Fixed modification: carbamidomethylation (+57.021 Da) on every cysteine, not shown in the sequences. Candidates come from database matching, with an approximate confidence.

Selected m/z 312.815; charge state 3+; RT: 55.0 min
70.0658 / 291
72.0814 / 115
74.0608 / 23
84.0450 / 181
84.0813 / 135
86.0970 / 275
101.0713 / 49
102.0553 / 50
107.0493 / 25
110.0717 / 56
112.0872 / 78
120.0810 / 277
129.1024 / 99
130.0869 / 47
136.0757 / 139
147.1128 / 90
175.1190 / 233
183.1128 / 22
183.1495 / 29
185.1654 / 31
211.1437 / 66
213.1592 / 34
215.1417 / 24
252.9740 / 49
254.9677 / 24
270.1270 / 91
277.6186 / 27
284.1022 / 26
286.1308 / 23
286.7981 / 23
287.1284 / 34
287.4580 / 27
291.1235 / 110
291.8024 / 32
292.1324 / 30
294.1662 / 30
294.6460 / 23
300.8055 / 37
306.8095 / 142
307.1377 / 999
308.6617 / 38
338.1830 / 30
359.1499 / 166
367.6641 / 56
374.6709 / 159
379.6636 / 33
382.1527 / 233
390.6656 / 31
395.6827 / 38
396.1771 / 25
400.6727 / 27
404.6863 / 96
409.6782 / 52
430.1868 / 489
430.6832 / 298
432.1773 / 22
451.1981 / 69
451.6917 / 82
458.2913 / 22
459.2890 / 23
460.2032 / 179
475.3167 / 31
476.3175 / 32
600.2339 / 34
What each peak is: no ion series assigned
Possible identities: no confident match
Measured neutral mass: 935.423 Da

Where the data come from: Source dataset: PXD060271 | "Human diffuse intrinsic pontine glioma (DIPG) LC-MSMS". In terms of species, the sample is from Homo sapiens. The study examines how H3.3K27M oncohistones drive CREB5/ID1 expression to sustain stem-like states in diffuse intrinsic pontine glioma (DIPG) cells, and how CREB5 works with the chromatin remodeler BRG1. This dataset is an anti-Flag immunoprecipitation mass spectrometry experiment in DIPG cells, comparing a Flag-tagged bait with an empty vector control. Digestion was done with trypsin. The spectra come from Q Exactive HF, and fragmentation was by HCD.